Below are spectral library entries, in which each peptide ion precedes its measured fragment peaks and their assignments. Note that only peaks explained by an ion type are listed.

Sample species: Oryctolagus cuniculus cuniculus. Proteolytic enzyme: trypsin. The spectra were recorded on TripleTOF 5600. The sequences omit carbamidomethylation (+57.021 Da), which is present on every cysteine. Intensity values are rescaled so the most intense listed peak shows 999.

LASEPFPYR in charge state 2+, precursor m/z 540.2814
> (102.056 33) imm. E
> (120.080 91) imm. F
> (136.075 46) imm. Y
> (157.132 131) a2
> (158.092 24) y1-17
> (175.119 87) y1
> (185.130 98) b2
> (189.087 30) internal-SE-28
> (217.082 74) internal-SE
> (233.130 107) internal-PY-28
> (254.151 48) b3-18
> (261.123 51) internal-PY
> (272.160 74) b3
> (321.155 85) y2-17
> (338.176 26) y2
> (340.185 28) y5^2
> (383.188 31) b4-18
> (401.198 22) b4
> (418.211 248) y3-17
> (435.235 259) y3
> (565.282 42) y4-17
> (582.306 79) y4
> (662.328 74) y5-17
> (679.359 999) y5
> (790.377 29) y6-18
> (808.407 88) y6
> (895.437 422) y7
> (948.466 28) y8-18
> (966.477 209) y8
Chance of being right: 99%

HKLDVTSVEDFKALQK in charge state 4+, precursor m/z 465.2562
> (101.072 160) imm. Q
> (110.072 999) imm. H
> (120.081 490) imm. F
> (129.103 911) y1-18
> (130.088 250) y1-17
> (147.113 173) y1
> (159.114 473) internal-SV-28
> (187.108 217) internal-SV
> (201.126 145) internal-VT
> (248.150 319) b2-18
> (257.164 214) y2-18
> (258.146 321) y2-17
> (266.164 473) b2
> (357.216 181) internal-KLD
> (361.232 186) b3-18
> (379.240 287) b3
> (388.260 246) y3
> (391.201 126) internal-DFK
> (442.276 108) y4-17
> (459.296 449) y4
> (494.278 473) b4
> (539.308 109) y9^2
> (582.808 162) y10^2
> (587.391 178) y5
> (593.351 168) b5
> (734.450 229) y6
> (849.487 187) y7
Chance of being right: 99%

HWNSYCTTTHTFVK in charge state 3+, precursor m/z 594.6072
> (110.072 999) imm. H
> (120.082 64) imm. F
> (129.103 165) y1-18
> (130.087 208) y1-17
> (133.043 167) imm. C(cam)
> (136.076 597) imm. Y
> (147.113 192) y1
> (159.092 254) imm. W
> (239.114 386) internal-TH
> (246.182 124) y2
> (249.122 150) internal-TF
> (296.151 813) a2
> (301.131 105) internal-WN
> (324.145 895) b2
> (365.148 70) internal-NSY
> (370.150 101) internal-WNS-18
> (386.180 84) internal-HTF
> (388.163 124) internal-WNS
> (393.247 84) y3
> (420.178 351) b3-18
> (438.193 209) b3
> (441.210 137) internal-TTTH
> (485.251 86) internal-HTFV
> (494.296 173) y4
> (497.226 95) a4
> (507.207 363) b4-18
> (525.220 530) b4
> (613.351 90) y5-18
> (631.356 190) y5
> (660.284 185) a5
> (670.273 275) b5-18
> (688.282 210) b5
> (732.402 172) y6
> (833.453 117) y7
> (848.308 114) b6
> (934.502 185) y8
> (1094.521 114) y9
> (1133.449 91) b9-18
> (1151.444 74) b9
> (1371.557 80) b11-18
Chance of being right: 99%

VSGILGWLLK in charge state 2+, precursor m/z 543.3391
> (147.110 250) y1
> (159.089 336) imm. W
> (159.114 250) a2
> (187.107 292) b2
> (226.116 412) b3-18
> (260.195 662) y2
> (300.168 221) internal-WL
> (357.188 999) internal-LGW
> (371.226 167) internal-SGIL
> (373.278 658) y3
> (470.274 368) internal-ILGW
> (616.389 599) y5
> (729.455 838) y6
> (899.586 704) y8
> (968.596 83) y9-18
> (986.585 710) y9
Chance of being right: 99%